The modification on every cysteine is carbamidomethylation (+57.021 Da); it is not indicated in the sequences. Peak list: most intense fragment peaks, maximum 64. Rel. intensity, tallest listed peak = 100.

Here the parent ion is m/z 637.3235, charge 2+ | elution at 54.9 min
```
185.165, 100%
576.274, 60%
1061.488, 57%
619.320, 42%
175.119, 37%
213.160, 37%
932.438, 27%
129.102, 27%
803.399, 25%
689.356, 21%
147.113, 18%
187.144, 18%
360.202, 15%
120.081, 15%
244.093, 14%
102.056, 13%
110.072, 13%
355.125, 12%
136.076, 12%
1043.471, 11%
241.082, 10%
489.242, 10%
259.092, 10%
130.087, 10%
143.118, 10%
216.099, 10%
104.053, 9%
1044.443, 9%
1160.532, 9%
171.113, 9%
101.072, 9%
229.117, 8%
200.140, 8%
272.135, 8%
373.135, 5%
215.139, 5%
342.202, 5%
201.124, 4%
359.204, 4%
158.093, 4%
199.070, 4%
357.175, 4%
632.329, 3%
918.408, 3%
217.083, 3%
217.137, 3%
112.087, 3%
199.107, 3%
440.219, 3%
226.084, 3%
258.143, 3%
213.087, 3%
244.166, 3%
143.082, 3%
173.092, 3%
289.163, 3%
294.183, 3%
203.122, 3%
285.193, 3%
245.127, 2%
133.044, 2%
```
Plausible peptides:
* LVEENISEANR (99%)
Chemical formula: C52H88N16O21
Mass error: +1.1 ppm
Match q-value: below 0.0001
Observed mass: 1272.632 Da
Order not shown by the fragments: L1-V2
Fragment ions:
  102.06 E immonium
  112.09 R-NH3 immonium
  158.09 y1-NH3
  175.12 y1
  185.17 a2
  199.07 int. SE-H2O
  201.12 int. IS
  213.16 b2
  216.10 int. EN-CO
  217.08 int. SE
  226.08 int. EN-H2O
  229.12 int. VE
  241.08 int. EE-H2O
  244.09 int. EN
  259.09 int. EE
  272.14 y2-NH3
  289.16 y2
  342.20 b3
  355.13 int. EEN-H2O
  357.18 int. ENI
  360.20 y3
  373.14 int. EEN
  489.24 y4
  576.27 y5
  689.36 y6
  803.40 y7
  932.44 y8
  1043.47 y9-H2O
  1044.44 y9-NH3
  1061.49 y9

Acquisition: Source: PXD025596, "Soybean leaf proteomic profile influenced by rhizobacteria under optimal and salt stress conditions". The sample originates from Glycine max. The sample: material: leaf; setting: growth chamber, vermiculite; time: 28 days after planting. Peptides were generated by digestion with trypsin. Mass spectrometer used: Q Exactive HF.